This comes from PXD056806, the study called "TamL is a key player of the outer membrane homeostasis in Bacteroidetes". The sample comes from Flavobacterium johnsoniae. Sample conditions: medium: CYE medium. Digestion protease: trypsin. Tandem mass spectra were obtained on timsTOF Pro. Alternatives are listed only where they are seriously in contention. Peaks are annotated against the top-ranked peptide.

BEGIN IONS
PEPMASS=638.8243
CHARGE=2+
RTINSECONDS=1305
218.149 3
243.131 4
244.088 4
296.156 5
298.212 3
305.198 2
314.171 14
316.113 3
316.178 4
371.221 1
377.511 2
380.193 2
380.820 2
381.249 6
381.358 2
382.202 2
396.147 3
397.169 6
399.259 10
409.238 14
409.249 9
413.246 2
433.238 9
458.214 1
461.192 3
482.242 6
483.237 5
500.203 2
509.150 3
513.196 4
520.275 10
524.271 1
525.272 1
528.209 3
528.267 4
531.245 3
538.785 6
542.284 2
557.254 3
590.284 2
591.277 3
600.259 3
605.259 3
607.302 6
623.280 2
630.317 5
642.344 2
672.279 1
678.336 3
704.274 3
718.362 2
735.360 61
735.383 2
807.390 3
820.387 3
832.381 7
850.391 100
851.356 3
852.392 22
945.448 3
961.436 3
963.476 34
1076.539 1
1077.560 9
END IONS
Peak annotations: y9 850.391; y8 735.360; y10 963.476; b3 314.171; y5 520.275; y4 433.238; b4-H2O 409.249; y9-H2O 832.381; y10²⁺ 482.242; y6 607.302; y11²⁺ 538.785; parent-NH3²⁺ 630.317; b3-H2O 296.156; y7 678.336; y10-H2O 945.448; y2 218.149; internal ALI 298.212; b5 542.284; y6-NH3 590.284; y11 1076.539; b5-H2O 524.271
Proposed peptide: EALIDGASSQSAK (almost certain, 99%)
PTMs: none
Chemical formula: C52H89N15O22
Calculated mass: 1275.6307 Da
Error: +2.7 ppm
Explained intensity: 64%
Bond coverage: 9 of 12
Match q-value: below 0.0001
Neutral mass: 1275.634 Da
Residues the ladder does not order: E1-A2, Q10-S11, A12-K13